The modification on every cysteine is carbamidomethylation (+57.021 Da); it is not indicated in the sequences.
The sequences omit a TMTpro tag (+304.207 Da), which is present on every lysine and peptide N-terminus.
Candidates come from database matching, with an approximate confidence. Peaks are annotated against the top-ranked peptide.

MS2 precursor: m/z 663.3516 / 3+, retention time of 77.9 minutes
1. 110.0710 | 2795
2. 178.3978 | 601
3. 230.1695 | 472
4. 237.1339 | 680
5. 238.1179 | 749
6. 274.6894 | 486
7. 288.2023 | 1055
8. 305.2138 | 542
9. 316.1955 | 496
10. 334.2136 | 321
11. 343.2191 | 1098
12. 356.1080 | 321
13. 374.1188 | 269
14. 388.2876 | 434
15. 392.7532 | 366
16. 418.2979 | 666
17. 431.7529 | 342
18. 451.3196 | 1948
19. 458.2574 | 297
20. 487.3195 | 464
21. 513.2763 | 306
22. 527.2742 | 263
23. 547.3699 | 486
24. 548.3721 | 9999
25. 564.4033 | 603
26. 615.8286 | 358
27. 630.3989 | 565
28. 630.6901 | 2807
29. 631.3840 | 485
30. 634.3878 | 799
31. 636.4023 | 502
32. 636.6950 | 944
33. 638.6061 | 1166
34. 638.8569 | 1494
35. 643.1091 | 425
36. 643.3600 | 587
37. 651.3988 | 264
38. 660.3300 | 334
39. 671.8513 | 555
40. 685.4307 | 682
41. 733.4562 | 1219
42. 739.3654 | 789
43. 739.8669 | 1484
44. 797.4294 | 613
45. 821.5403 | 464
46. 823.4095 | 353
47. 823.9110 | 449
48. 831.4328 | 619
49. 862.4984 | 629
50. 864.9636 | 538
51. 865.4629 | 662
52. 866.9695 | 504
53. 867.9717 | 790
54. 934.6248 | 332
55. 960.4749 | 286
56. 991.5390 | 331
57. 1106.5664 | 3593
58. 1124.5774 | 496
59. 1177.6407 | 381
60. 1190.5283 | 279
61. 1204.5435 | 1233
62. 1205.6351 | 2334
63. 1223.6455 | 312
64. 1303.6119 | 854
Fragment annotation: y1 at 451.3196, y2 at 548.3721, y2(2+) at 274.6894, y3 at 685.4307, y3(2+) at 343.2191, y4(2+) at 392.7532, b1 at 418.2979, b4 at 831.4328, b5 at 960.4749, b7 at 1204.5435, b8 at 1303.6119, b2-H3PO4 at 487.3195, b3-H3PO4 at 634.3878, b4-H3PO4 at 733.4562, b5-H3PO4 at 862.4984, b6-H3PO4 at 991.5390, b7-H3PO4 at 1106.5664, b8-H3PO4 at 1205.6351, b9-H3PO4(2+) at 671.8513, precursor-H3PO4(3+) at 630.6901, internal VH at 237.1339, internal EED-H2O at 356.1080, internal EED at 374.1188, imm H at 110.0710, cleaved tag at 305.2138
First choice: IS[+79.9663]FVEEDVHPK [secure, 99%]
PTMs: phosphorylation on S2
Formula: C75[13C]14H141N16[15N]4O28P
Precursor error: +0.8 ppm
Intensity explained: 62%
Bonds covered: 7 of 10
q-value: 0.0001
Organism: Homo sapiens

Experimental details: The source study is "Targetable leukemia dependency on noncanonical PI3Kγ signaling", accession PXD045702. The biological material was derived from Homo sapiens. Sample conditions: extract: phosphopeptide enrichment (Fe-NTA). enzyme=trypsin. The mass spectrometer used was Orbitrap Fusion Lumos, with HCD as the fragmentation method.